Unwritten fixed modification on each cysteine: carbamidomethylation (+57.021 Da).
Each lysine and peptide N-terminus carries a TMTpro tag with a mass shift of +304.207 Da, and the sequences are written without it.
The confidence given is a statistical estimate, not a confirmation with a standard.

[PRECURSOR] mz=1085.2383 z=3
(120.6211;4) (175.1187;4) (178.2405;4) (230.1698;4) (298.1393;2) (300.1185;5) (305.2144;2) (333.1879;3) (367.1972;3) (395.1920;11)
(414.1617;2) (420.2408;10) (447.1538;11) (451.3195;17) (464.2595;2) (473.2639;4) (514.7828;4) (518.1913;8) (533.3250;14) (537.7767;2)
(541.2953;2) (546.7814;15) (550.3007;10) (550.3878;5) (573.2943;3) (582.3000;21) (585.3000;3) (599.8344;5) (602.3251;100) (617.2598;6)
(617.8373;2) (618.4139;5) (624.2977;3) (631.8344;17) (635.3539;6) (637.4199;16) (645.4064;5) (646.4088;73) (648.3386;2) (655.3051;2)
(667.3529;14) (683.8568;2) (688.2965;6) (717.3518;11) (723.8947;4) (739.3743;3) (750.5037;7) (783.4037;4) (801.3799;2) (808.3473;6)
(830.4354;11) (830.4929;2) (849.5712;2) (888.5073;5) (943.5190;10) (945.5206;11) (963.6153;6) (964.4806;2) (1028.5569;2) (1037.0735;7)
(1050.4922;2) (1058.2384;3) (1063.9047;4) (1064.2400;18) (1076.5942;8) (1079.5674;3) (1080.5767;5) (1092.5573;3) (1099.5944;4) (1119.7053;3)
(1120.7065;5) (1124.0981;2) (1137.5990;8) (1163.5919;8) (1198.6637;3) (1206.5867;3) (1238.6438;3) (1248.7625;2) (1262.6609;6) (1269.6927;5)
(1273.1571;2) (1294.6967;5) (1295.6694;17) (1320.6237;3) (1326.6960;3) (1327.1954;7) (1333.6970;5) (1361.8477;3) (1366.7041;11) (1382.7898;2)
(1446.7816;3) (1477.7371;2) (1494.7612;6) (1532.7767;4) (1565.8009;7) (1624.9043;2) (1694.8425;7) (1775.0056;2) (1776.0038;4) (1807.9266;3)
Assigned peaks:
175.1187 → y1 +R
333.1879 → y3 +SA
602.3251 → y6 +PAT
717.3518 → y7 +D
830.4354 → y8 +I
943.5190 → y9 +I
1080.5767 → y10 +H
1137.5990 → y11 +G
1238.6438 → y12 +T
1295.6694 → y13 +G
648.3386 → y13++
1366.7041 → y14 +A
683.8568 → y14++
1494.7612 → y15 +Q
1565.8009 → y16 +A
783.4037 → y16++
1694.8425 → y17 +E
1807.9266 → y18 +L
420.2408 → b1 +D
533.3250 → b2 +L
646.4088 → b3 +L
830.4929 → b5 +PS
945.5206 → b6 +D
1092.5573 → b7 +M(+15.99)
1163.5919 → b8 +A
1262.6609 → b9 +V
1333.6970 → b10 +A
1446.7816 → b11 +L
1326.6960 → b23++
585.3000 → y6-NH3
1477.7371 → y15-NH3
739.3743 → y15-NH3++
1028.5569 → b7-CH4SO
1099.5944 → b8-CH4SO
1198.6637 → b9-CH4SO
1269.6927 → b10-CH4SO
1382.7898 → b11-CH4SO
1624.9043 → b13-CH4SO
618.4139 → a3
1063.9047 → p-CH4SO+++
1079.5674 → p-NH3+++
300.1185 → internal-PSD
447.1538 → internal-PSDM(+15.99)
518.1913 → internal-PSDM(+15.99)A
617.2598 → internal-PSDM(+15.99)AV
305.2144 → tag ion
1327.1954 → b23++ isotope
Sequences that fit:
- DLLPSDM(+15.99)AVALLEAQAGTGHIIDPATSAR (confident, 99%)
PTMs: oxidation on M7
Formula: C134[13C]7H234N36[15N]2O47S
Monoisotopic mass: 3252.6985 Da
Precursor mass error: -1.7 ppm
Source protein: Plectin (PLEC, Q15149)
Taxon: Homo sapiens
Neutral mass: 3252.693 Da
Residues whose order the peaks leave open: P4-S5, P24-T26, S27-A28

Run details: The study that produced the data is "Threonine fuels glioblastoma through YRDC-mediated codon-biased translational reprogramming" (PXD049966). The sample derives from Homo sapiens. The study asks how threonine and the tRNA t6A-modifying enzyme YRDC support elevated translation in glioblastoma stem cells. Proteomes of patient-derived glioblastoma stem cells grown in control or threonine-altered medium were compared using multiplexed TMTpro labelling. Recorded for this sample: strain: GSC456; material: glioblastoma stem cells; health: glioblastoma; fraction: 04. The enzyme used for digestion was trypsin. MS2 spectra: HCD, acquired on Orbitrap Fusion Lumos.